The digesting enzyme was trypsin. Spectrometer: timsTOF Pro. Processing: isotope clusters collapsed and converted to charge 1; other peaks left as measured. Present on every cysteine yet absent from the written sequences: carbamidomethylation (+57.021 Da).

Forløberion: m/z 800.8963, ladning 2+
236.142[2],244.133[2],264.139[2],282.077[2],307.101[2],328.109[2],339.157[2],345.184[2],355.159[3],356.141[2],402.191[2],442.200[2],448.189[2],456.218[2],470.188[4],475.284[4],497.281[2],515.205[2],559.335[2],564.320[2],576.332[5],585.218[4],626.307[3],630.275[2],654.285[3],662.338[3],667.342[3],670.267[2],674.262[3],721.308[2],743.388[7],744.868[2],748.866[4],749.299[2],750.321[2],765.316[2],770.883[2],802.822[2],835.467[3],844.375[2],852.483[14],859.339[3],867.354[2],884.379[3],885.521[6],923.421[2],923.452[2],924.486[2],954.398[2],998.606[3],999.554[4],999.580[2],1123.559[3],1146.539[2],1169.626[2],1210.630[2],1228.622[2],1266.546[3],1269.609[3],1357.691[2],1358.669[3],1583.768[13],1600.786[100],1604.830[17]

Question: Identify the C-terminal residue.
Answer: That is lysine (K).

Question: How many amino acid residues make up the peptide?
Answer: Length: 13 residues.

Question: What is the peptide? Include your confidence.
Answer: DKENDFYITQSLK
Match probability: 0.99

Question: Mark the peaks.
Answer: y4 = 475.284, y5 +T = 576.332, y7 +YI = 852.483, y8 +F = 999.554, y10 +ND = 1228.622, y12 2+ +KE = 743.388, b2 +DK = 244.133, b6 = 749.299, y7-NH3 = 835.467, y10-H2O = 1210.630, b3-H2O = 355.159, b3-NH3 = 356.141, b4-NH3 = 470.188, b5-NH3 = 585.218, a3 = 345.184, p = 1600.786

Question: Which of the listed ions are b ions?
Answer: b2 and b6.

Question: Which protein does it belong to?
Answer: Maestro heat-like repeat-containing protein family member 2B (Mroh2b, Q7M6Y6), residues 239 to 251.